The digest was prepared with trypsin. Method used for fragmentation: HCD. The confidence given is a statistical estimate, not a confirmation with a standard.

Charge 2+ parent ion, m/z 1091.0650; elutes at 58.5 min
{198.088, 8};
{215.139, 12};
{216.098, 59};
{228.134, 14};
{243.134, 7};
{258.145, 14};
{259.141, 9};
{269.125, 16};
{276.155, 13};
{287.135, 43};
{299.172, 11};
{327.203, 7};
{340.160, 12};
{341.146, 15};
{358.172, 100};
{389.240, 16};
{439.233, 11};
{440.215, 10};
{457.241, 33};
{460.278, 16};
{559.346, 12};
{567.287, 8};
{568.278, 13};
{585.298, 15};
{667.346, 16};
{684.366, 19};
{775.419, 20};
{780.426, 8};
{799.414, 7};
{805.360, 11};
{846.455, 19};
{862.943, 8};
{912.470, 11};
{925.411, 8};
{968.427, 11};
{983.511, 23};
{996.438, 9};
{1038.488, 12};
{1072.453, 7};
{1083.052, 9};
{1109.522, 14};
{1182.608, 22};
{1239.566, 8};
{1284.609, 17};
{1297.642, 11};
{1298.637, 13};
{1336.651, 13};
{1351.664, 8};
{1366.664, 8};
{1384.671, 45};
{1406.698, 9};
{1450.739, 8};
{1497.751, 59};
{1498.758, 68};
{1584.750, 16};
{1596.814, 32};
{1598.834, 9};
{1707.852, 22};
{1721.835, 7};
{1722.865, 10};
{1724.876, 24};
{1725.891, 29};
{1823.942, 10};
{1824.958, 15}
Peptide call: NTAAVQVLSDAQHASEVALEK [0.99]
Calculated monoisotopic mass: 2180.1073 Da | Error: +3.7 ppm | Explained intensity: 85% | Cleavages seen: 16 of 20 | Residues whose order the peaks leave open: N1-T2, A11-Q12, S15-E16, E20-K21
Peak labels: 198.088: b2-H2O | 215.139: int. LE-CO | 216.098: b2 | 228.134: int. VQ | 243.134: int. LE | 258.145: y2-H2O | 259.141: a3 | 269.125: b3-H2O | 276.155: y2 | 287.135: b3 | 299.172: int. AVQ | 327.203: int. VQV | 340.160: b4-H2O | 341.146: b4-NH3 | 358.172: b4 | 389.240: y3 | 439.233: b5-H2O | 440.215: b5-NH3 | 457.241: b5 | 460.278: y4 | 559.346: y5 | 567.287: b6-H2O | 568.278: b6-NH3 | 585.298: b6 | 667.346: b7-NH3 | 684.366: b7 | 775.419: y7 | 780.426: b8-NH3 | 846.455: y8 | 862.943: y16++ | 912.470: y17++ | 983.511: y9 | 1182.608: y11 | 1297.642: y12 | 1298.637: y12 isotope | 1366.664: y13-H2O | 1384.671: y13 | 1406.698: b14 | 1497.751: y14 | 1498.758: y14 isotope | 1596.814: y15 | 1707.852: y16-NH3 | 1721.835: b17 | 1724.876: y16 | 1725.891: y16 isotope | 1823.942: y17 | 1824.958: y17 isotope